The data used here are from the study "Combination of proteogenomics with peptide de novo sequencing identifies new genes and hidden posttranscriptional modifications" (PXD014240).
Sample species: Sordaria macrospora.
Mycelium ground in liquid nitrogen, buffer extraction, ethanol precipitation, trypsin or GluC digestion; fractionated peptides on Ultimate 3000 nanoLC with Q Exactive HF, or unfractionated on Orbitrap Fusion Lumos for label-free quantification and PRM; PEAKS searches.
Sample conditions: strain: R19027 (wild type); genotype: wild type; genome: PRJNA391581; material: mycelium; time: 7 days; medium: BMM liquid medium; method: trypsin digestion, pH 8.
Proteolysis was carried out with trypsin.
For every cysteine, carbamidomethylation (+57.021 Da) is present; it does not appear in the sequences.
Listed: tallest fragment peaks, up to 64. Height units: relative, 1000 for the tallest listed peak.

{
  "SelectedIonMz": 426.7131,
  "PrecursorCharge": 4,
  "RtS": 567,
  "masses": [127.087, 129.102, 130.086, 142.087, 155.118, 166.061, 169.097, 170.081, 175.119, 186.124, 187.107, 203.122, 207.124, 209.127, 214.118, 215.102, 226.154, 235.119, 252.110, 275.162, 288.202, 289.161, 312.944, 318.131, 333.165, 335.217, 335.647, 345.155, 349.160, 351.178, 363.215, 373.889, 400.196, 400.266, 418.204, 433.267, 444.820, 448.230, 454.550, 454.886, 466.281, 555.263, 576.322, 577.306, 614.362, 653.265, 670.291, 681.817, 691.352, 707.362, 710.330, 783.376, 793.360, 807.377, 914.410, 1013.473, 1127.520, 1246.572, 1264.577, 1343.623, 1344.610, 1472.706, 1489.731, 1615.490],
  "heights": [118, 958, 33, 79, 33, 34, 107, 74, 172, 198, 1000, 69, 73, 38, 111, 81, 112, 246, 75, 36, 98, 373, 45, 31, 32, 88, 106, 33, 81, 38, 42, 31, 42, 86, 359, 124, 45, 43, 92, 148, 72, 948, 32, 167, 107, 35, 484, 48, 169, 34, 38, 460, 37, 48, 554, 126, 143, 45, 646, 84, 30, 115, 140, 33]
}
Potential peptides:
- DVKPHNVMIDHENR [almost certain]
Mods: none
Calculated monoisotopic mass: 1702.8209 Da
Precursor mass error: +1.4 ppm
Explained intensity: 74%
Cleavages seen: 12 of 13
Protein match: Casein kinase II subunit alpha (SMACR_02854, A0A8S8ZX55)
Species: Sordaria macrospora
Measured neutral mass: 1702.823 Da
Residues the ladder does not order: D1-V2
Peak identities: 187.107 = a2 | 555.263 = y4 | 1264.577 = y10 | 914.410 = y7 | 670.291 = y5 | 783.376 = y6 | 289.161 = y2 | 418.204 = y3 | 235.119 = int(PH) | 186.124 = int(NV-CO) | 175.119 = y1 | 691.352 = b6 | 577.306 = b5 | 454.886 = y11+++ iso1 | 1127.520 = y9 | 1489.731 = y12 | 1013.473 = y8 | 1472.706 = y12-NH3 | 226.154 = int(KP) | 214.118 = int(NV) | 335.647 = y5++ | 454.550 = y11+++ | 1343.623 = y11-H2O | 215.102 = b2 | 349.160 = int(PHN) | 252.110 = int(HN) | 207.124 = int(PH-CO) | 1246.572 = y10-H2O | 448.230 = int(PHNV) | 400.196 = y3-H2O | 363.215 = int(KPH) | 351.178 = int(HNV) | 653.265 = y5-NH3 | 1344.610 = y11-NH3